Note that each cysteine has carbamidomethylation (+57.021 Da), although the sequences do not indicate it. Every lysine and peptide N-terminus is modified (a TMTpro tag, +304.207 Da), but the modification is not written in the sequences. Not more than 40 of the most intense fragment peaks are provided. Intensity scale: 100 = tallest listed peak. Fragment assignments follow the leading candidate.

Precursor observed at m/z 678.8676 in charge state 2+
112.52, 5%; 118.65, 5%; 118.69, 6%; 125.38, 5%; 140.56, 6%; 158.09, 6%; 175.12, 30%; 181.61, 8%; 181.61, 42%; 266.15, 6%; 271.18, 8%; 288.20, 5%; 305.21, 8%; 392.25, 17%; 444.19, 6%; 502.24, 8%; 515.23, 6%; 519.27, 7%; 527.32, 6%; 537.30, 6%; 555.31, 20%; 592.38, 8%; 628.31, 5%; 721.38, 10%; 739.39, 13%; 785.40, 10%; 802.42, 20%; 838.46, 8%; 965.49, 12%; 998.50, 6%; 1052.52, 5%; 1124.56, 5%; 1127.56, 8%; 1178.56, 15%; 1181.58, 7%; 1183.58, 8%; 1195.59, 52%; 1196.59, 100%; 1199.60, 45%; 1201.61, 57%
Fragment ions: y1-NH3 (158.09), y1 (175.12), y2-NH3 (271.18), y2 (288.20), tag ion (305.21), b1 (392.25), internal-PSVC (444.19), y4-NH3 (502.24), internal-PSVCA (515.23), y4 (519.27), a2 (527.32), b2-H2O (537.30), b2 (555.31), internal-PSVCAL (628.31), b4-H2O (721.38), b4 (739.39), y7-NH3 (785.40), y7 (802.42), b5 (838.46), y8 (965.49), b6 (998.50)
Peptide candidates:
  SYPSVCALR | firm
PTMs: only the fixed ones | Theoretical neutral mass: 1355.7192 Da | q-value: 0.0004 | Source protein: Insulin-like growth factor-binding protein-like 1 (IGFBPL1, Q8WX77) | Taxon: Homo sapiens | Stretches of unproven order: P3-S4

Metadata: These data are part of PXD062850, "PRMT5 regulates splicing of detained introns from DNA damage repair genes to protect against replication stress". Sample source (organism): Homo sapiens. Conditions of this sample: material: Merkel cell carcinoma cells. The protein sample was treated with trypsin for digestion. Fragmentation: HCD; instrument: Orbitrap Eclipse.